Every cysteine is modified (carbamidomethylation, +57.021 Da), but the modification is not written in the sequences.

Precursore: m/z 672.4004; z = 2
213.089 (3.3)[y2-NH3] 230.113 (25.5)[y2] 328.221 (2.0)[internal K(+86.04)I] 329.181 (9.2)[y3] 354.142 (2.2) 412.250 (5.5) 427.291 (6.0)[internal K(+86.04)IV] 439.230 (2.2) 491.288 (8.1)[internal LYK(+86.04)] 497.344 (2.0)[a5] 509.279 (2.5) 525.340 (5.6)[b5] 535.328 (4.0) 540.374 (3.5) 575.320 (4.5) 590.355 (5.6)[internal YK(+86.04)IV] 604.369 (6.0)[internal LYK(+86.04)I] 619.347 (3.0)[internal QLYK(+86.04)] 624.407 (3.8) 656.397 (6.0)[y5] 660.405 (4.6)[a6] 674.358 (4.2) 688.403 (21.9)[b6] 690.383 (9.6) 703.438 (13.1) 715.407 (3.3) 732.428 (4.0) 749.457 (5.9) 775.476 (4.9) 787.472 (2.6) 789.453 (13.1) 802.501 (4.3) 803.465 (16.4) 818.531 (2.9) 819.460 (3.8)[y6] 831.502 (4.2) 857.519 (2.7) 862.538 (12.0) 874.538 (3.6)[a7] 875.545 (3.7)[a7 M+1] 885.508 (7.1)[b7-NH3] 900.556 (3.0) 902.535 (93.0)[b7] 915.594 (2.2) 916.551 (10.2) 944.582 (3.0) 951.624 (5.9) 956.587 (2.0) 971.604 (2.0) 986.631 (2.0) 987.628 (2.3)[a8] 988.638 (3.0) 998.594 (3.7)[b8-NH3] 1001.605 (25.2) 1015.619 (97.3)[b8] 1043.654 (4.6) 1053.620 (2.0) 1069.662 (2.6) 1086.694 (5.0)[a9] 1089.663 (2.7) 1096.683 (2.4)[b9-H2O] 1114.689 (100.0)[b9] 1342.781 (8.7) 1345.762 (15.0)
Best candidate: LVAQLYK(+86.04)IVPN [90%]
Modified residues: hydroxyisobutyrylation on K7
Elemental formula: C64H106N14O17
Matched intensity: 66%
Backbone bonds with an ion: 5 of 10
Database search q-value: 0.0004
Protein match: Citrate synthase, mitochondrial (Cs, Q9CZU6)
Species: Mus musculus
Precursor neutral mass: 1342.786 Da

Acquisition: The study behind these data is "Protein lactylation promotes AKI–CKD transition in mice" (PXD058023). Sample source (organism): Mus musculus. Recorded for this sample: material: kidney. Proteolysis: trypsin. Source instrument: timsTOF Pro. Peaks come from MaxQuant's processed lists, in which most multiply charged fragments are given as 1+.